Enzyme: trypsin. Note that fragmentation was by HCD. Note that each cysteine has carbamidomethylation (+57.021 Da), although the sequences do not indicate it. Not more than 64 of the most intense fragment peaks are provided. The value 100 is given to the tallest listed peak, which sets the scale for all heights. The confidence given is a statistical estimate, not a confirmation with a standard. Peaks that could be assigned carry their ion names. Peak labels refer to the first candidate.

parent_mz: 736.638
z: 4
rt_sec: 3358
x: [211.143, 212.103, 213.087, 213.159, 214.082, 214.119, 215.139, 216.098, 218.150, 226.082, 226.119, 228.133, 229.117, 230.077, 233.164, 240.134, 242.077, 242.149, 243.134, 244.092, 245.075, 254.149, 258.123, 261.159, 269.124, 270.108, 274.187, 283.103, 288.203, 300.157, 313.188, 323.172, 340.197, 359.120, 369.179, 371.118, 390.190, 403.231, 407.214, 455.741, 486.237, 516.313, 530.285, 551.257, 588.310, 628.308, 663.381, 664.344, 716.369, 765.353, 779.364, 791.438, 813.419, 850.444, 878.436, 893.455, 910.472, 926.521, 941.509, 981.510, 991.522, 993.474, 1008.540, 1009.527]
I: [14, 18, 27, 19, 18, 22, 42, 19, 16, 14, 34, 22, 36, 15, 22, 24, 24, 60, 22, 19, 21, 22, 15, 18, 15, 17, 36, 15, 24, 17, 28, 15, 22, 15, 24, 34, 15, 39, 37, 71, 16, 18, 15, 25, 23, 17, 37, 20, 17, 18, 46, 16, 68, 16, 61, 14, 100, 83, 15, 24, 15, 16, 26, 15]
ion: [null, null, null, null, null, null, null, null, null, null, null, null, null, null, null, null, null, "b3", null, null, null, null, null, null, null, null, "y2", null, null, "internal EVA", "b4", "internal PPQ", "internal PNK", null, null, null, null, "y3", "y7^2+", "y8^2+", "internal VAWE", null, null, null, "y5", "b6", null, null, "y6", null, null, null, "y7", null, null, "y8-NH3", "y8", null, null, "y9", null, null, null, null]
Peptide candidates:
1. AAVAWEPNKPLTIEDVEVAPPQANEVR [0.90]
PTMs: none
Chemical formula: C131H207N35O42
Calculated monoisotopic mass: 2942.5138 Da
Explained intensity: 35%
Backbone bonds with an ion: 10 of 26
Neutral mass: 2942.523 Da
Order taken from the database: A1-V3, W5-E6, P7-V18, A23-N24, V26-R27